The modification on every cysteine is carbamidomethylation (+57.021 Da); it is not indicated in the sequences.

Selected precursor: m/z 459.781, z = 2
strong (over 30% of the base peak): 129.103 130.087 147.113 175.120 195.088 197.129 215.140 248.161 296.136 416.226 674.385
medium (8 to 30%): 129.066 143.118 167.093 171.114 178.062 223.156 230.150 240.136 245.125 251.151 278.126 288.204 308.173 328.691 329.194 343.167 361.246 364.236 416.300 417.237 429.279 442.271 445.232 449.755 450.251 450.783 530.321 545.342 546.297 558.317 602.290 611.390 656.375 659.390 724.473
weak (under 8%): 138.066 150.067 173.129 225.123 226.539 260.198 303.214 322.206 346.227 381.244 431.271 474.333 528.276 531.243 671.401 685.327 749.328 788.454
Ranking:
- GHLHIITK, probability 99%
Monoisotopic mass: 917.5447 Da
Intensity explained: 41%
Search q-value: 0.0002
Protein match: Phenylalanine--tRNA ligase alpha subunit (pheS, H9UCV2)
Position in protein: 112-119
Order not shown by the fragments: none
Explained peaks:
129.103 → y1-H2O
195.088 → b2
147.113 → y1
248.161 → y2
130.087 → y1-NH3
558.317 → b5
445.232 → b4
364.236 → int. LHI
167.093 → a2
308.173 → b3
724.473 → y6
417.237 → a4
611.390 → y5
230.150 → y2-H2O
530.321 → a5
361.246 → y3
671.401 → b6
474.333 → y4
431.271 → y7++

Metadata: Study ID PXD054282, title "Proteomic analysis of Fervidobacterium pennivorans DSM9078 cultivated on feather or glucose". This one is from Fervidobacterium pennivorans DSM 9078. Sample details: strain: DSM 9078; genome: CP003260. For digestion, trypsin was used. These spectra were measured on Orbitrap Exploris 480.